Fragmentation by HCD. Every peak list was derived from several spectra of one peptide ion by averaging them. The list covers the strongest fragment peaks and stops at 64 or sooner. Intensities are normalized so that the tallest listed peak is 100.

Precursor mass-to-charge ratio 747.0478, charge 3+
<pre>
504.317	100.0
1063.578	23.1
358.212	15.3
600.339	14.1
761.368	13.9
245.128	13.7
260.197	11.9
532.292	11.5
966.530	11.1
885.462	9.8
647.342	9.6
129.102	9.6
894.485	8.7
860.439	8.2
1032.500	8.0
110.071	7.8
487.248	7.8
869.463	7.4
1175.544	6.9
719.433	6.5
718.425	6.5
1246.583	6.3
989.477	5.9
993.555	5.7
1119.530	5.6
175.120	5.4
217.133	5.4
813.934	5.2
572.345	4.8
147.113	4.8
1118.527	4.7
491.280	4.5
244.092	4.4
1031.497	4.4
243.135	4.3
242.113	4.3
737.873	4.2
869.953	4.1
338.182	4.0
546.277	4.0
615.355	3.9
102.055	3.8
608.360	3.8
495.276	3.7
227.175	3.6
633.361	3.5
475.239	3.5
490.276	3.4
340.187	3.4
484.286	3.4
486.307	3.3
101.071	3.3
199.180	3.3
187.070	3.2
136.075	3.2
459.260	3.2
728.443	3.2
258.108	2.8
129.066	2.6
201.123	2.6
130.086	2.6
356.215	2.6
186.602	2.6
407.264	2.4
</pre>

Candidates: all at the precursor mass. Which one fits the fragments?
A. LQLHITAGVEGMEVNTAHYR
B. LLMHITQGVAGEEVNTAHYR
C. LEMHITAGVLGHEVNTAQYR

B fits best.

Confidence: 99%
Annotated peaks:
101.07,immonium Q
102.06,immonium E
110.07,immonium H
136.08,immonium Y
175.12,y1
199.18,a2
227.18,b2
258.11,internal AGE
338.18,y2
358.21,b3
475.24,y3
495.28,b4
546.28,y4
608.36,b5
761.37,y6
860.44,y7
894.49,b8
989.48,y8
993.56,b9
1118.53,y9
1119.53,y9 13C
1175.54,y10
1246.58,y11